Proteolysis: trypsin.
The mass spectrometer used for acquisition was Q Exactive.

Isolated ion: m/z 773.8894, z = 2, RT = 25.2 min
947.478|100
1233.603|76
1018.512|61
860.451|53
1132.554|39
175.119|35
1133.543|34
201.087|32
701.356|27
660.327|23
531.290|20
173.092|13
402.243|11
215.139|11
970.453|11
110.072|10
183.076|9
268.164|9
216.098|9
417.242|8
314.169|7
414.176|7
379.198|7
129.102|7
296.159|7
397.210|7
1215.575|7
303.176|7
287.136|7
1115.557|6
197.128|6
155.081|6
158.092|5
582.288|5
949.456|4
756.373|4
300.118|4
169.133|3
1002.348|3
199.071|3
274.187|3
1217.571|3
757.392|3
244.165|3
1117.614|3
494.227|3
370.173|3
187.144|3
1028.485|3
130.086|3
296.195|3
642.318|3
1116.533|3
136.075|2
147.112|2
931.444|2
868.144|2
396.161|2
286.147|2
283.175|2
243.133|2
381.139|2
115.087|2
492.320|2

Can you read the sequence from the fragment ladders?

For precursor m/z 773.8894 and charge 2+: neutral mass 1545.764 Da.

Here is the y series, read from the C-terminus and starting from water plus a proton (19.018):
y1 175.119: +156.101 = R
y2 303.176: +128.057 = Q
y3 402.243: +99.067 = V
y4 531.290: +129.047 = E
y5 660.327: +129.037 = E
y7 860.451: +200.124 = a gap (could be L/I + S, or T + V, in either order)
y8 947.478: +87.027 = S
y9 1018.512: +71.034 = A
y10 1132.554: +114.042 = N
y11 1233.603: +101.049 = T
Last y ion to MH+: 313.17 = residues left unassigned

b series read N-terminus first; origin at a proton (1.007):
b2 201.087: +200.080 = a gap (could be A + E, in either order)
b3 314.169: +113.082 = L/I

These steps get as far as {200.080}LTNAS{200.124}EEVQR, leaving the gaps open. Each L may be isoleucine.

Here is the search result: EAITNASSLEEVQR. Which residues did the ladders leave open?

The gap of 200.080 is EA, calculated 200.080.
The gap of 200.124 is SL, calculated 200.116.
The peptide's calculated mass is 1545.763 Da.

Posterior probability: 0.99
Peaks accounted for:
mz,ion
947.478,y8+
1233.603,y11+
1018.512,y9+
860.451,y7+
1132.554,y10+
175.119,y1+
201.087,b2+
660.327,y5+
531.290,y4+
173.092,a2+
402.243,y3+
215.139,internal IT
183.076,b2-H2O+
216.098,internal TN
314.169,b3+
296.159,b3-H2O+
397.210,b4-H2O+
1215.575,y11-H2O+
303.176,y2+
287.136,internal TNA
197.128,internal IT-H2O
158.092,y1-NH3+
582.288,b6-H2O+
187.144,internal IT-CO
642.318,y5-H2O+
286.147,y2-NH3+
243.133,internal LE